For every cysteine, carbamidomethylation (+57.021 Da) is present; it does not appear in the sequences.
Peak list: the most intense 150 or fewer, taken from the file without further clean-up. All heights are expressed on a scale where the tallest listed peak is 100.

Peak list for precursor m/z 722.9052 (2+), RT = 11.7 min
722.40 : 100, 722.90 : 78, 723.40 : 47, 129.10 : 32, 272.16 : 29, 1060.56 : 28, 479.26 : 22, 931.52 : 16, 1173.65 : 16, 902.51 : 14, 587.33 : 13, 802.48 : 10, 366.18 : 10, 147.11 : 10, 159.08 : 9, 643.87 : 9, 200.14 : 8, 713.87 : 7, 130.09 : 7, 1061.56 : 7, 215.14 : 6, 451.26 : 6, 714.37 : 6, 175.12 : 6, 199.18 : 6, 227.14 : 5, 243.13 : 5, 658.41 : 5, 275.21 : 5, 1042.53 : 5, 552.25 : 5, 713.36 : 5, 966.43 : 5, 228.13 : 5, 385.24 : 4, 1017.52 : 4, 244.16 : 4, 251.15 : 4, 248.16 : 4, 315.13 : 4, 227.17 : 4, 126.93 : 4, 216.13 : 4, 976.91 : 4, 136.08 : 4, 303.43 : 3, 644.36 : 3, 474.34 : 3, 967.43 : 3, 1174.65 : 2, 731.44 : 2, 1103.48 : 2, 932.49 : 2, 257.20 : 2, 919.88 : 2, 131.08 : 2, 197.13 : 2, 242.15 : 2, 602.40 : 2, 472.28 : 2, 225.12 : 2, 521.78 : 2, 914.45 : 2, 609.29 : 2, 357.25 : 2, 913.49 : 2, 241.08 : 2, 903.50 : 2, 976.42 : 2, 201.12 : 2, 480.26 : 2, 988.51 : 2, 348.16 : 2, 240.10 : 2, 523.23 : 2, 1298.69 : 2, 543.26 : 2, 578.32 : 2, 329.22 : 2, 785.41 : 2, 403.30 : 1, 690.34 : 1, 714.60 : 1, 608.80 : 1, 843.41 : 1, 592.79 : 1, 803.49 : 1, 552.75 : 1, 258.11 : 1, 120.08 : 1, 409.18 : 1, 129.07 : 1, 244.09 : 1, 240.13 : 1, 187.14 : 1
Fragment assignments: 129.10 -> y1-18, 130.09 -> y1-17, 131.08 -> a2, 147.11 -> y1, 159.08 -> b2, 199.18 -> internal LL-28, 200.14 -> internal AK, 215.14 -> internal LE-28, 225.12 -> internal LE-18, 227.17 -> internal LL, 240.10 -> internal EQ-18, 243.13 -> internal LE, 244.16 -> a3, 257.20 -> y2-18, 258.11 -> internal EQ, 272.16 -> b3, 275.21 -> y2, 357.25 -> a4, 385.24 -> b4, 403.30 -> y3, 474.34 -> y4, 521.78 -> y9-18^2, 578.32 -> y10-18^2, 587.33 -> y10^2, 602.40 -> y5, 643.87 -> y11^2, 722.90 -> precursor^2, 723.40 -> precursor^2 M+1, 731.44 -> y6, 802.48 -> y7, 803.49 -> y7 M+1, 843.41 -> b8, 931.52 -> y8, 1060.56 -> y9, 1061.56 -> y9 M+1, 1173.65 -> y10, 1174.65 -> y10 M+1, 1298.69 -> b12
First choice: SALLEEAEQAKKK (0.99)
PTMs: none; Chemical formula: C62H109N17O22; Share of listed intensity explained: 56%; Cleavages seen: 11 of 12; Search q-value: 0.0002

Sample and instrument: Protease for the digest: trypsin. Peptides were fragmented with HCD.